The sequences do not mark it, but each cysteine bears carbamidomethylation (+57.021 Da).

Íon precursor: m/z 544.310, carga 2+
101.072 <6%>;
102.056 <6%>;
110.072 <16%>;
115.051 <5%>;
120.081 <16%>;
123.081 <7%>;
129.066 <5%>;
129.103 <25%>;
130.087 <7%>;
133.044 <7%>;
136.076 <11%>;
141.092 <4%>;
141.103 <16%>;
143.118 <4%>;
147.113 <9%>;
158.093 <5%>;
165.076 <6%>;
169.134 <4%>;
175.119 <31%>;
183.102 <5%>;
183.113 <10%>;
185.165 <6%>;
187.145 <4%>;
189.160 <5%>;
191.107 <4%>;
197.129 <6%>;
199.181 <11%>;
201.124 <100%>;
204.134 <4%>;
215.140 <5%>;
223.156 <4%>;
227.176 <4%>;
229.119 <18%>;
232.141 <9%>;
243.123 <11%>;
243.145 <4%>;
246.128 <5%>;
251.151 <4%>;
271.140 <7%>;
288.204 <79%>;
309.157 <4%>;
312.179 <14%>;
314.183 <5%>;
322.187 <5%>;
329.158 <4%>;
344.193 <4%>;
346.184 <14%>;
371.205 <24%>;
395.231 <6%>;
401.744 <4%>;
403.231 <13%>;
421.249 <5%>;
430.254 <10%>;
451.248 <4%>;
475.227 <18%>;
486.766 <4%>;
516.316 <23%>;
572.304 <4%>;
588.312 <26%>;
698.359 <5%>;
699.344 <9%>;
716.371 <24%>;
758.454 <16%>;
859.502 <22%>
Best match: DLTK[+114.0429]LDLR, probability 0.99
PTMs: a diglycine remnant of ubiquitin on K4 | Chemical formula: C46H82N14O16 | Monoisotopic mass: 1086.6033 Da | Explained intensity: 45% | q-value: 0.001 | Source protein: Protein misato homolog 1 (MSTO1, Q9BUK6) | Protein positions: 526-533
Peak labels: y1 = 175.119, y2 = 288.204, y3 = 403.231, y4 = 516.316, y5 = 758.454, y6 = 859.502, y6^2+ = 430.254, b2 = 229.119, b4 = 572.304, y1-17 = 158.093, y6-18^2+ = 421.249, a2 = 201.124, int LT-28 = 187.145, int LT-18 = 197.129, int LT = 215.140, int TK[+114.0429] = 344.193

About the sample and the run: The sample derives from Homo sapiens. The sample: strain: U2OS; material: cells; treatment: MG132 (proteasome inhibitor); dose: 10 µM; time: 4 h; medium: DMEM with 10% fetal bovine serum; extract: diGly (K-ε-GG) antibody enrichment; fraction: pool P1. Digestion: trypsin. Fragmentation: HCD; instrument: Q Exactive.